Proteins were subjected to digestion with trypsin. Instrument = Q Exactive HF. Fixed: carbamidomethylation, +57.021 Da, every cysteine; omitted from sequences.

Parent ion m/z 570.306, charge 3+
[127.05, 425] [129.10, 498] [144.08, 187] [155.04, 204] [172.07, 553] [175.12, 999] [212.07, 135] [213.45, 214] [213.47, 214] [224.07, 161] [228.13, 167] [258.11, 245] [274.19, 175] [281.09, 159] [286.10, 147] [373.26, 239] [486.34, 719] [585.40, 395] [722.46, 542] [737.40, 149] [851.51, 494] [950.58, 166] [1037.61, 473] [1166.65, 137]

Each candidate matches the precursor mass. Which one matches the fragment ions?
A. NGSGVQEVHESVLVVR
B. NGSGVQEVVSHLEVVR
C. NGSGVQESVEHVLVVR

C

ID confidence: 99%
Peak identities: 144.08 a2 | 155.04 b2-NH3 | 172.07 b2 | 175.12 y1 | 228.13 int(VQ) | 258.11 int(QE) | 274.19 y2 | 373.26 y3 | 486.34 y4 | 585.40 y5 | 722.46 y6 | 851.51 y7 | 950.58 y8 | 1037.61 y9 | 1166.65 y10